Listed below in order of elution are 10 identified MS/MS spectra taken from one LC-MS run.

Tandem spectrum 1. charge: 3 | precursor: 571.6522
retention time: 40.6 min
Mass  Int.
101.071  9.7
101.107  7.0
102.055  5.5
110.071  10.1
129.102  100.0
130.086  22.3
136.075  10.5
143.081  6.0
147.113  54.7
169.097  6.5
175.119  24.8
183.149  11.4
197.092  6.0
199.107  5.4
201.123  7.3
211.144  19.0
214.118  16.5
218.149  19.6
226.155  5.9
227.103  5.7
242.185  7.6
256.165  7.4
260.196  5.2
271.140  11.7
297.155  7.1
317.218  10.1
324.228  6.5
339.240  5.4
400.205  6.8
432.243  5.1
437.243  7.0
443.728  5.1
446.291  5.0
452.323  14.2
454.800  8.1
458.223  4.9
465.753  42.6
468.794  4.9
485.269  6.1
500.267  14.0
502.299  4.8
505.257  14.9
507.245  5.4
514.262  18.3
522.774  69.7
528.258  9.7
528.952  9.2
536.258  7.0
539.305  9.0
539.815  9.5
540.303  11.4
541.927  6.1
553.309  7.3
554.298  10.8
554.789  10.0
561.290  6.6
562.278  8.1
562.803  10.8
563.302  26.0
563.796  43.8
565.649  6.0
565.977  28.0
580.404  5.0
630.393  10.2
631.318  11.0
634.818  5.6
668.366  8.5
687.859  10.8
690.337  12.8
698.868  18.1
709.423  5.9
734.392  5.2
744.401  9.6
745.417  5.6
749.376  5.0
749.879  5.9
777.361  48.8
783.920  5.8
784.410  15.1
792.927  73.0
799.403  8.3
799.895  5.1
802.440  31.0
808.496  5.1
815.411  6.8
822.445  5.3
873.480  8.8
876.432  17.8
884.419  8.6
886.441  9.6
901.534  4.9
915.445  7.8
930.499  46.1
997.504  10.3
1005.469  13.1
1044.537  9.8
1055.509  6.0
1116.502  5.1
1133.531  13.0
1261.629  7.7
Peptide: KPIIKQEVSEEDVAK
How sure: 0.99
Precursor error: -0.5 ppm
Observed mass: 1711.935 Da
Residues whose order the peaks leave open: none
Ion assignments: Imm-Q (101.07), a1 (101.11), Imm-E (102.06), y1-18 (129.10), y1-17 (130.09), y1 (147.11), y2-17 (201.12), y2 (218.15), b2 (226.16), y3 (317.22), int PII (324.23), b3 (339.24), y4 (432.24), b4 (452.32), b8^2+ (468.79), int KQEV (485.27), y14^3+ (528.95), y5 (561.29), precursor-18^3+ (565.65), precursor-17^3+ (565.98), y11^2+ (631.32), y12^2+ (687.86), y6 (690.34), b12^2+ (698.87), int PIIKQE (709.42), y13^2+ (744.40), y7 (777.36), b14^2+ (783.92), y14-17^2+ (784.41), y14^2+ (792.93), y8 (876.43), y9 (1005.47), y10-17 (1116.50), y10 (1133.53), y11 (1261.63)

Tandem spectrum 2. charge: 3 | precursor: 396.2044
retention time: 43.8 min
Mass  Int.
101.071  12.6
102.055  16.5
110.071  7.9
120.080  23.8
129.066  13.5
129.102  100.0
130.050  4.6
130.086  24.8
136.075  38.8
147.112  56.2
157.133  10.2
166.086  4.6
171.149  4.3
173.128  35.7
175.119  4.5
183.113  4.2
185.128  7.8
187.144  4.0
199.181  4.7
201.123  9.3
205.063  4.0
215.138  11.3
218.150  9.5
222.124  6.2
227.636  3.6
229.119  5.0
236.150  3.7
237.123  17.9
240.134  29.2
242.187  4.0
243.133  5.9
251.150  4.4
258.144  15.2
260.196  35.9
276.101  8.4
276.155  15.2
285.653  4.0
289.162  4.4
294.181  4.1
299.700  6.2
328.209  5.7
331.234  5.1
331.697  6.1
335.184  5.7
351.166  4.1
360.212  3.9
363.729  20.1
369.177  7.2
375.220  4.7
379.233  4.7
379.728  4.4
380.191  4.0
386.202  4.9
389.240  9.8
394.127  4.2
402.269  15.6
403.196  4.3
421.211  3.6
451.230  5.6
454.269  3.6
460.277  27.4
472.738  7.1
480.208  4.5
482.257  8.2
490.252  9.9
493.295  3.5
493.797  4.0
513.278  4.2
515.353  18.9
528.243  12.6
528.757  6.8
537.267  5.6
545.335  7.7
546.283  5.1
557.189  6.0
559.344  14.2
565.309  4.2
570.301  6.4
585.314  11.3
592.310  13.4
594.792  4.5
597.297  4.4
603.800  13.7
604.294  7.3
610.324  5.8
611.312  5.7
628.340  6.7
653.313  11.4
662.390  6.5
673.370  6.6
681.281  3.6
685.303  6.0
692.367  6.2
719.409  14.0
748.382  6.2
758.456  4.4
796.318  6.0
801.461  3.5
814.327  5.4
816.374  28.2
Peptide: LEKYYDDIK
How sure: 0.99
Precursor error: -0.3 ppm
Observed mass: 1185.591 Da
Residues whose order the peaks leave open: L1-E2
Ion assignments: Imm-E (102.06), y1-18 (129.10), y1-17 (130.09), Imm-Y (136.08), y1 (147.11), a2 (215.14), y2-18 (242.19), b2 (243.13), y2 (260.20), y3 (375.22), int YDD (394.13), int EKY-18 (403.20), int EKY (421.21), y7^2+ (472.74), y4 (490.25), int YYDD (557.19), y5 (653.31), y6 (816.37)
Probably co-isolated: AGM(ox)IALAK [z=2] - b2 (129.07), y2 (218.15), b3 (276.10), y3 (331.23), y4 (402.27), y5 (515.35), y6 (662.39), y7 (719.41)

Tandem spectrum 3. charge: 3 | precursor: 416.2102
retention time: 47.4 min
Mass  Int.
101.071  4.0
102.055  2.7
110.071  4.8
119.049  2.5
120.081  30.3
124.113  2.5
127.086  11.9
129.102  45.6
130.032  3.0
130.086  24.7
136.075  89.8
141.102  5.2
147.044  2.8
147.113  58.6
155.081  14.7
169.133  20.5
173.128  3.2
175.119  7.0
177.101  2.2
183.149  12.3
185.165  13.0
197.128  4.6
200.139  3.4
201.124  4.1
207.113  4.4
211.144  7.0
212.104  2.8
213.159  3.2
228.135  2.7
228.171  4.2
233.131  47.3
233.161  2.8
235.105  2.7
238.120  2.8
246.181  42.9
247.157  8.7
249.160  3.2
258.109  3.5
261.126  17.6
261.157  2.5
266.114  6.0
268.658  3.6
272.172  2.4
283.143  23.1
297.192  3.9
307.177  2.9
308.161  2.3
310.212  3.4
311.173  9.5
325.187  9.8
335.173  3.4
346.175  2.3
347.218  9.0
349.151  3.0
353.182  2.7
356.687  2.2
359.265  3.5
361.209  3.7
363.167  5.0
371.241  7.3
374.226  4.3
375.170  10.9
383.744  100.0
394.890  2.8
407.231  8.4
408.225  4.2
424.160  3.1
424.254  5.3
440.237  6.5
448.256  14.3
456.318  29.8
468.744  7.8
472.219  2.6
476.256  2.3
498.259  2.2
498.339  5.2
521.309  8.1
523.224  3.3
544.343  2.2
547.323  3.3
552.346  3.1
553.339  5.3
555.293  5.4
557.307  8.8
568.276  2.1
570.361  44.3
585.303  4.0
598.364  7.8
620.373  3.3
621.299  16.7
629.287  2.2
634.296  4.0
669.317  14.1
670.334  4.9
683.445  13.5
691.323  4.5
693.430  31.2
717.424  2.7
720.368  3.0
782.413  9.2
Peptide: YFGPINGHDVK
How sure: 0.99
Precursor error: -4.4 ppm
Observed mass: 1245.609 Da
Residues whose order the peaks leave open: Y1-F2
Ion assignments: Imm-H (110.07), Imm-F (120.08), y1-18 (129.10), y1-17 (130.09), Imm-Y (136.08), y1 (147.11), y2-18 (228.17), y2 (246.18), a2 (283.14), int PIN (325.19), y6^2+ (335.17), y3 (361.21), int NGHD (424.16), y8^2+ (440.24), y9^2+ (468.74), y4 (498.26), y5 (555.29), int PINGHD (634.30), y7 (782.41)
Probably co-isolated: M(ox)INPIVK [z=2] - b2 (261.13), y3 (359.27), b3 (375.17), y4 (456.32), b4 (472.22), y5 (570.36), b5 (585.30), y6 (683.45)

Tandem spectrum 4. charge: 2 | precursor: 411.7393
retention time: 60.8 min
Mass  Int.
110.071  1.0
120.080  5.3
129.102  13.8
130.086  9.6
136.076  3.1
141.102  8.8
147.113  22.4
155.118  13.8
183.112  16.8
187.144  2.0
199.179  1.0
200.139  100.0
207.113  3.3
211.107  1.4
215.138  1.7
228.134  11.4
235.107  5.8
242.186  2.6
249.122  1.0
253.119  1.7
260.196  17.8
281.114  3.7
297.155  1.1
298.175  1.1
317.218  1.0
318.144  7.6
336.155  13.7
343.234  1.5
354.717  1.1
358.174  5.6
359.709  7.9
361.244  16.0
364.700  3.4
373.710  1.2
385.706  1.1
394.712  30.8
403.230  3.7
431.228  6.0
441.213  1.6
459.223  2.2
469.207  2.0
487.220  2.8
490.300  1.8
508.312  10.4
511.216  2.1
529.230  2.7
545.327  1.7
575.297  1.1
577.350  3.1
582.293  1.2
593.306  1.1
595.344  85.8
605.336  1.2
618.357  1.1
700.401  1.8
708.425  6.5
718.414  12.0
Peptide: NISFTLK
How sure: 0.99
Precursor error: -0.8 ppm
Observed mass: 821.464 Da
Residues whose order the peaks leave open: none
Ion assignments: Imm-F (120.08), y1-18 (129.10), y1-17 (130.09), y1 (147.11), int TL-28 (187.14), a2 (200.14), int SF-28 (207.11), b2-17 (211.11), int TL (215.14), b2 (228.13), int SF (235.11), y2-18 (242.19), int FT (249.12), y2 (260.20), b3-18 (297.16), y5^2+ (298.18), int SFT-18 (318.14), int SFT (336.16), y3-18 (343.23), y6^2+ (354.72), y3 (361.24), precursor-17^2+ (403.23), y4-18 (490.30), y4 (508.31), y5 (595.34), y6 (708.43)

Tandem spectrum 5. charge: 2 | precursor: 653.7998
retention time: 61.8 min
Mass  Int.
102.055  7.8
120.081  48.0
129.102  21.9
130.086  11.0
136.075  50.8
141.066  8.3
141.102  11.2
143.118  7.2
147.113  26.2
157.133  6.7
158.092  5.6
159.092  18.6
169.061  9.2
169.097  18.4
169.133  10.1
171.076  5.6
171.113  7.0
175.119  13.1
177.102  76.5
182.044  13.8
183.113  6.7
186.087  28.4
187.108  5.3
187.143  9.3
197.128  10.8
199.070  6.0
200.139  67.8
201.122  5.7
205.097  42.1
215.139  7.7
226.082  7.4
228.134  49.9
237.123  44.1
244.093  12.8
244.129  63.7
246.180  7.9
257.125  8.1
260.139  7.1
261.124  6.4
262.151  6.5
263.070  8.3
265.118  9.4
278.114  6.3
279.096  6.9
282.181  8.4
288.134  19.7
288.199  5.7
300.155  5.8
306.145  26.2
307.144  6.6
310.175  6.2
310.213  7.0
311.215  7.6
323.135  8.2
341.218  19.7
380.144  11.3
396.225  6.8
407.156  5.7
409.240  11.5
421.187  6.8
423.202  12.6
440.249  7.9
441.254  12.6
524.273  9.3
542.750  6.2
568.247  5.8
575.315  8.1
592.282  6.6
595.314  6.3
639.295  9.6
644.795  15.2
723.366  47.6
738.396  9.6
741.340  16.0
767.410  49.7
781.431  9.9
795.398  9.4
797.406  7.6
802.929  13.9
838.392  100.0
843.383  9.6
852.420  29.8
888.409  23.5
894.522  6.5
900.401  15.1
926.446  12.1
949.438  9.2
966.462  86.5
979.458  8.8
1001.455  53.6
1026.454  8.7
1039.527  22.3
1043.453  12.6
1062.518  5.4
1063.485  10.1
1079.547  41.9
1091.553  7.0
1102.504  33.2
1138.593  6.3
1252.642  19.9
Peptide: GFTYDAGADYVK
How sure: 0.99
Precursor error: -2.1 ppm
Observed mass: 1305.585 Da
Residues whose order the peaks leave open: G1-F2, A6-G7
Ion assignments: Imm-F (120.08), y1-18 (129.10), y1-17 (130.09), Imm-Y (136.08), y1 (147.11), a2 (177.10), b2 (205.10), int DAG (244.09), y2 (246.18), b3-18 (288.13), b3 (306.15), int TYD (380.14), int YDAG (407.16), y3 (409.24), y4 (524.27), y10-18^2+ (542.75), y5 (595.31), precursor-18^2+ (644.80), y7 (723.37), y8 (838.39), y9 (1001.46), y10 (1102.50)
Probably co-isolated: NLINGGYTGELR [z=2] - y1 (175.12), b2 (228.13), b3 (341.22), y5 (575.32), y7 (795.40), y8 (852.42), y9 (966.46), y10 (1079.55)

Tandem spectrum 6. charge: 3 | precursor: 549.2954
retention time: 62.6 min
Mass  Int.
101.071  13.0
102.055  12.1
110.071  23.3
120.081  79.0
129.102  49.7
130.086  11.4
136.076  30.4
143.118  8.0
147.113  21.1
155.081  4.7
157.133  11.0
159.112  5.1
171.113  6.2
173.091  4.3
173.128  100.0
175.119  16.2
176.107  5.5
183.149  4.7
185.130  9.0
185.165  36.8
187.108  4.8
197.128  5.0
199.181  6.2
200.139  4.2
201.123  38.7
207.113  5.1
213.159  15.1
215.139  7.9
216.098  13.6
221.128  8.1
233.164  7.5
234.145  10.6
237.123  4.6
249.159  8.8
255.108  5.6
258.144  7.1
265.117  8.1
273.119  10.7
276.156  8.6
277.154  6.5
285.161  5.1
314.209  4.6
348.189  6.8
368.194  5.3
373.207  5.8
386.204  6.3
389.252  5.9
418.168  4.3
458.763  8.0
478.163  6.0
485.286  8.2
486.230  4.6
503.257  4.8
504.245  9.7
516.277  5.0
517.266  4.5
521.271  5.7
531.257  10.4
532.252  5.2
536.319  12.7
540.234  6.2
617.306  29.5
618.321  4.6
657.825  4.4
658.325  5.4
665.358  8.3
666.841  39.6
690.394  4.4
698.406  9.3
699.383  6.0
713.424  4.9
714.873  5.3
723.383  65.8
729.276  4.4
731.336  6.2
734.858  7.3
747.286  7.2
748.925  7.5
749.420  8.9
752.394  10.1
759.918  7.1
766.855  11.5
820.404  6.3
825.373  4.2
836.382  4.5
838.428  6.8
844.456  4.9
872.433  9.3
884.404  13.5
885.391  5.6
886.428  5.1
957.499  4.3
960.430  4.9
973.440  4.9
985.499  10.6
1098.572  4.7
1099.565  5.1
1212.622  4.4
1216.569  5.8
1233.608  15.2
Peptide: TVIVSDDARDILNSK
How sure: 0.99
Precursor error: -2.4 ppm
Observed mass: 1644.864 Da
Residues whose order the peaks leave open: T1-V2, S5-D6, A8-R9, D10-L12
Ion assignments: y1-18 (129.10), y1-17 (130.09), y1 (147.11), a2 (173.13), b2 (201.12), y2 (234.15), b3 (314.21), y3 (348.19), y8^2+ (458.76), y9^2+ (516.28), y11^2+ (617.31), y12-17^2+ (658.33), y12^2+ (666.84), y13-17^2+ (714.87), y13^2+ (723.38), b9 (957.50), y11-17 (1216.57), y11 (1233.61)

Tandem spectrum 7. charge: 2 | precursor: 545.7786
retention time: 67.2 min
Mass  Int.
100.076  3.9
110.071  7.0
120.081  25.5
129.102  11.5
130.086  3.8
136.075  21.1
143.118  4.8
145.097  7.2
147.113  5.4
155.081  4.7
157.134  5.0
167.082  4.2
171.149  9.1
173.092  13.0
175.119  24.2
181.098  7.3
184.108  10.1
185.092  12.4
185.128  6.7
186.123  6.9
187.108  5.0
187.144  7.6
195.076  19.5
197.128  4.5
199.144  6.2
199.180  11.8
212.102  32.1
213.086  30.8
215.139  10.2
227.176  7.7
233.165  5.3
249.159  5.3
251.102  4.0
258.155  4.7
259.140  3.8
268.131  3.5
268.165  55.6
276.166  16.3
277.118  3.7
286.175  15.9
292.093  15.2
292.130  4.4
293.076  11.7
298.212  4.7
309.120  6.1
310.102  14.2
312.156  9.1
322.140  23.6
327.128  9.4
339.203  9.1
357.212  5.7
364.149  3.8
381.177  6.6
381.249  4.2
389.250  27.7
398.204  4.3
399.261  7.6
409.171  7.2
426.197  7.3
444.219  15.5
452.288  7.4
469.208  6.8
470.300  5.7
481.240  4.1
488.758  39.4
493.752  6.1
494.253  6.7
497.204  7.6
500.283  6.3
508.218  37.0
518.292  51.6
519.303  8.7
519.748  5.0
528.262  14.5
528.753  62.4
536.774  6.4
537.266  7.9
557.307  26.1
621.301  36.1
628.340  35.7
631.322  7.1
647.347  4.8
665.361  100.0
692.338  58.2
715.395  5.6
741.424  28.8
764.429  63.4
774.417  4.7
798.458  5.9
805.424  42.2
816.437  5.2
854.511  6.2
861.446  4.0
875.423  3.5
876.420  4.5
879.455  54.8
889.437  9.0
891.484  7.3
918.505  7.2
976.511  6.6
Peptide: NPDVFELTR
How sure: 0.99
Precursor error: -2.6 ppm
Observed mass: 1089.543 Da
Residues whose order the peaks leave open: none
Ion assignments: Imm-F (120.08), y1 (175.12), a2 (184.11), b2-17 (195.08), b2 (212.10), y2-18 (258.16), y2-17 (259.14), y2 (276.17), b3-18 (309.12), b3-17 (310.10), int PDV (312.16), b3 (327.13), y3 (389.25), a4 (398.20), b4-17 (409.17), b4 (426.20), y8^2+ (488.76), y4-18 (500.28), y4 (518.29), precursor-18^2+ (536.77), precursor-17^2+ (537.27), y5-18 (647.35), y5 (665.36), y6 (764.43), y7-18 (861.45), y7 (879.46), y8 (976.51)
Probably co-isolated: ATILALGEM(ox)R [z=2] - b2 (173.09), b3 (286.18), b4 (399.26), b5 (470.30), y4 (508.22), y5 (621.30), y6 (692.34), y7 (805.42), y8 (918.51)

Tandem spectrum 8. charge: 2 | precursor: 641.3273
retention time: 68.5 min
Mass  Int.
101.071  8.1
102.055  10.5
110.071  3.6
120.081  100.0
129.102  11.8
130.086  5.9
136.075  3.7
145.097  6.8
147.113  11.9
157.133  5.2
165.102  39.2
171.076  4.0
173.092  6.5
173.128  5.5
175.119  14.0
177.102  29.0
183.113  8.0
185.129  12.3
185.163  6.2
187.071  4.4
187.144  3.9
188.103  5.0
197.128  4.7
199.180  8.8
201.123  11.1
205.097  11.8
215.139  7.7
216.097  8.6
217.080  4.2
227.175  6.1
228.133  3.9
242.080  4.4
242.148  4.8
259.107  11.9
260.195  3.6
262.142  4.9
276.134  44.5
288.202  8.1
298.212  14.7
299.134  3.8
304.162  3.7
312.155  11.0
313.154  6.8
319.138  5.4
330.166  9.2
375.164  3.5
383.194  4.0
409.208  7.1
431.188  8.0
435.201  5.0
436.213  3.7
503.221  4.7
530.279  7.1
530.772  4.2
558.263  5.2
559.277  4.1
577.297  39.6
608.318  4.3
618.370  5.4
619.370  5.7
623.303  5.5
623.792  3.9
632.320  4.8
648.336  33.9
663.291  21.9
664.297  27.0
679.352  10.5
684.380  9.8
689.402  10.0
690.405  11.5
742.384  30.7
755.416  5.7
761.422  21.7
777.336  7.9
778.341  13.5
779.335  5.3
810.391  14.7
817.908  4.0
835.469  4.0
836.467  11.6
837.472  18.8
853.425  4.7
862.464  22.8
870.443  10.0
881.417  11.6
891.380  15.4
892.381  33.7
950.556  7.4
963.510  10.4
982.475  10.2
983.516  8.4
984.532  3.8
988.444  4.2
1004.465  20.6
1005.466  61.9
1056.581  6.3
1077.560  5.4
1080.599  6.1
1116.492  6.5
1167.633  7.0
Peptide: GFNTTIAPAFDK
How sure: 0.99
Precursor error: -0.0 ppm
Observed mass: 1280.640 Da
Residues whose order the peaks leave open: G1-F2, P8-A9
Ion assignments: Imm-F (120.08), y1-18 (129.10), y1-17 (130.09), y1 (147.11), a2 (177.10), b2 (205.10), y2 (262.14), b3 (319.14), y3 (409.21), b5-18 (503.22), y10-18^2+ (530.28), y10-17^2+ (530.77), y5 (577.30), precursor-18^2+ (632.32), y6 (648.34), y7 (761.42), y8 (862.46), y9 (963.51), y10 (1077.56)
Probably co-isolated: FQLNNPMMER [z=2] - y1 (175.12), b2 (276.13), y2 (304.16), y3 (435.20), y5 (663.29), y6 (777.34), y7 (891.38), y8 (1004.47)

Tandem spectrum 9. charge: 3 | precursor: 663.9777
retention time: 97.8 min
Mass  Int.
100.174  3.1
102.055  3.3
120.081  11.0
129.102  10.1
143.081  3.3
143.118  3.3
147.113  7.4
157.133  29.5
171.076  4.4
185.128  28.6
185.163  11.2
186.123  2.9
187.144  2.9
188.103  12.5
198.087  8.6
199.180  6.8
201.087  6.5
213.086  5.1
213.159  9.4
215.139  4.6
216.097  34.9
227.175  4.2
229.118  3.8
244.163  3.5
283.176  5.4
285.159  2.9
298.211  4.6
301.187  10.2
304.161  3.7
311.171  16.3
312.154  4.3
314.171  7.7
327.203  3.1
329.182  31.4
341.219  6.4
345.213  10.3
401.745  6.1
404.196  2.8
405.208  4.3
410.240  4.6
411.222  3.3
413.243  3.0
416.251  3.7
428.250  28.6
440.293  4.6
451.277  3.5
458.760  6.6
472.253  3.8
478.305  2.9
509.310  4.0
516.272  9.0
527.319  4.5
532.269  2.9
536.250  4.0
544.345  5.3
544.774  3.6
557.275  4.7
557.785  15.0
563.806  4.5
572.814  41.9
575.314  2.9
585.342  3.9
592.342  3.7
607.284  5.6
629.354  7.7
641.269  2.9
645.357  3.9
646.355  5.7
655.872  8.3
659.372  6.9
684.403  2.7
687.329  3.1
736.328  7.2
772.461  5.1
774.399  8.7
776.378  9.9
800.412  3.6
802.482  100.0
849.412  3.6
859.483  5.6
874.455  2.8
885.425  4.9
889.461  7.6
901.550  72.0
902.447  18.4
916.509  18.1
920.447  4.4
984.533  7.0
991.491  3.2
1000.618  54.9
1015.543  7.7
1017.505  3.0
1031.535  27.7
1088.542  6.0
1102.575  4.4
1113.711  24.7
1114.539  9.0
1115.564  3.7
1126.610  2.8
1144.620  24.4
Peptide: EDPEGINFPAALEAMGSNK
How sure: 0.90
Precursor error: -1.9 ppm
Observed mass: 1988.911 Da
Residues whose order the peaks leave open: E1-I6, N7-F8, G16-N18
Ion assignments: a1 (102.06), Imm-F (120.08), y1-18 (129.10), y1 (147.11), y4 (405.21), y5 (536.25), y11^2+ (544.77), y6 (607.28), b6 (641.27), y7 (736.33), y8 (849.41), y9-18 (902.45), y9 (920.45), y10 (991.49), y11 (1088.54)
Probably co-isolated: NTLVVPINFLAK [z=2] - b2 (216.10), b3 (329.18), b4 (428.25), y4 (478.31), b5 (527.32), y5 (592.34), y7 (802.48), y8 (901.55), y9 (1000.62)

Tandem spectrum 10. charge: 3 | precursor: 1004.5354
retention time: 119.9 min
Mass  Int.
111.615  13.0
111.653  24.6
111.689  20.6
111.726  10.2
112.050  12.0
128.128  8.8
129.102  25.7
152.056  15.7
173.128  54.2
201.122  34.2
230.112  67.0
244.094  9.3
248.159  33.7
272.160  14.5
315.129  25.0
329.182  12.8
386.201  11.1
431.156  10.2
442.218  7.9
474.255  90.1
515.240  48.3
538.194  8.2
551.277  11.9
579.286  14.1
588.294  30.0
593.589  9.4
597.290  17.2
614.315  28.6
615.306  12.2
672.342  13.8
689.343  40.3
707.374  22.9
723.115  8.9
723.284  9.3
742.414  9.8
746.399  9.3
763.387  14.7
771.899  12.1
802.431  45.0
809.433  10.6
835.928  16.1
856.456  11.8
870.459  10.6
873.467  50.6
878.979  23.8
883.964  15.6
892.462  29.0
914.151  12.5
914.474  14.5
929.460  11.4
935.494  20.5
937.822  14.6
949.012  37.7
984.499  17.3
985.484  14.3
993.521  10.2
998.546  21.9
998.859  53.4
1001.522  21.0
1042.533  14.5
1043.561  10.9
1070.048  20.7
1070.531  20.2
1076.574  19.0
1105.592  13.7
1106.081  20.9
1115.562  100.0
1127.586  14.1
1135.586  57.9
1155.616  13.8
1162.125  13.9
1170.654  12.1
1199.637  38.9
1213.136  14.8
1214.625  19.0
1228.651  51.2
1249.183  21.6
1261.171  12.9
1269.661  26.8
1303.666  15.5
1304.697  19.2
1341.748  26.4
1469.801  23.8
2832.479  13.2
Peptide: SIANEVKPNFNKAEQLINQALTNPETK
How sure: 0.99
Precursor error: +4.0 ppm
Observed mass: 3010.584 Da
Residues whose order the peaks leave open: S1-I2, P8-N11, K12-A13, P24-E25, T26-K27
Ion assignments: y1-18 (129.10), a2 (173.13), b2 (201.12), int NE (244.09), y2 (248.16), b3 (272.16), int ANE (315.13), int KAE (329.18), b4 (386.20), y4 (474.26), b5 (515.24), y5 (588.29), b6-17 (597.29), b6 (614.32), int PNFNKA (672.34), y6 (689.34), b13^2+ (707.37), b7 (742.41), b14-17^2+ (763.39), b14^2+ (771.90), y7 (802.43), b15^2+ (835.93), y8-17 (856.46), y8 (873.47), b16-17^2+ (883.96), b16^2+ (892.46), y24^3+ (914.15), b9-18 (935.49), y25^3+ (937.82), b17^2+ (949.01), y9-17 (984.50), precursor-18^3+ (998.55), precursor-17^3+ (998.86), y9 (1001.52), b19^2+ (1070.05), b20^2+ (1105.59), y10 (1115.56), y20^2+ (1135.59), b21^2+ (1162.13), y21^2+ (1199.64), b11 (1214.63), y11 (1228.65), y22^2+ (1249.18), b23-17^2+ (1261.17), b23^2+ (1269.66), y23-18^2+ (1304.70), y12 (1341.75), y13 (1469.80)

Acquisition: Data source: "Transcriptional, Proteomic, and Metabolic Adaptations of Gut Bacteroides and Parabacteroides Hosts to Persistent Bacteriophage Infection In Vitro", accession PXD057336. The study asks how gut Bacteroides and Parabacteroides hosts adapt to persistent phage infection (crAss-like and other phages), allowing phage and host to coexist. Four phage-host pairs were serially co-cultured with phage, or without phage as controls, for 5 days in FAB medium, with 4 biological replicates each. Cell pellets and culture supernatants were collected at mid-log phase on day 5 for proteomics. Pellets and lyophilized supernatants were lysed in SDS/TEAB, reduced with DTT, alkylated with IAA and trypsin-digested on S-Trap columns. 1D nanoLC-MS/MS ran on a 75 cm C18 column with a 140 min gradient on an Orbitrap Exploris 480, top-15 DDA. Digestion protease: trypsin. Spectra from Orbitrap Exploris 480, fragmentation method HCD.